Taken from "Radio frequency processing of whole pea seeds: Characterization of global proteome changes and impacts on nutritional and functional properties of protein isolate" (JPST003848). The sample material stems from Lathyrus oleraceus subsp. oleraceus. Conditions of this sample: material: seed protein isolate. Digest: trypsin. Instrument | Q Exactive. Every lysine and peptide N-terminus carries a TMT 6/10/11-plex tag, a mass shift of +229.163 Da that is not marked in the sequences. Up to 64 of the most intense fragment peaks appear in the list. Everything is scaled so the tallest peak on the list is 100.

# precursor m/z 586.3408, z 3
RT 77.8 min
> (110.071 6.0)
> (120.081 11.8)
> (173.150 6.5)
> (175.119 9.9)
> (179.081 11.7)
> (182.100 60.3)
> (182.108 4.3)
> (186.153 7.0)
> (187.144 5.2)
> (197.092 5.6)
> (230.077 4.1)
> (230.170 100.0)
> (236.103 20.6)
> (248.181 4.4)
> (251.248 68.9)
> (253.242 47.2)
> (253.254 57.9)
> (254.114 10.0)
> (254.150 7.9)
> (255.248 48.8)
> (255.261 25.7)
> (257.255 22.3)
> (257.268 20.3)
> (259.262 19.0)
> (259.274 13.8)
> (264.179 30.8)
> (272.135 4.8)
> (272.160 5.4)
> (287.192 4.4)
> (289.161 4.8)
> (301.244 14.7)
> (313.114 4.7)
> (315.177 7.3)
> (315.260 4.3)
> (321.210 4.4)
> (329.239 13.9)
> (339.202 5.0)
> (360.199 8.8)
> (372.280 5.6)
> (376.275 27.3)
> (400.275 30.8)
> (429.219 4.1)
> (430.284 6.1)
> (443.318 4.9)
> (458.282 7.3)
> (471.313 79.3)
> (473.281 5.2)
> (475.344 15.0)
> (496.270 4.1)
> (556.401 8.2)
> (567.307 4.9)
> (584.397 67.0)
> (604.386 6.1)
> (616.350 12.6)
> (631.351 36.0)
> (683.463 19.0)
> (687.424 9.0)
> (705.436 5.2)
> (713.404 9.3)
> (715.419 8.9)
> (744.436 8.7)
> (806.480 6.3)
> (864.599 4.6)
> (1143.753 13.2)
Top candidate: VAALVNDTIGTLAGGR (99%)
PTMs: only the fixed ones
Molecular formula: C73[13C]4H134N21[15N]O24
Calculated monoisotopic mass: 1756.0046 Da
Precursor mass error: -2.3 ppm
Backbone bonds with an ion: 11 of 15
Protein match: Phosphotransferase (KIW84_070475, A0A9D4VGX1)
Protein's organism: Pisum sativum
Order taken from the database: N6-T8, G10-T11
Labelled peaks:
y1	175.119
intact tag	230.170
TIG-H2O internal	254.150
y3-NH3	272.135
TIG internal	272.160
y3	289.161
a1	301.244
b1	329.239
y4	360.199
a2	372.280
b2	400.275
a3	443.318
b3	471.313
y5	473.281
a4	556.401
b4	584.397
y7	631.351
b5	683.463
y8	744.436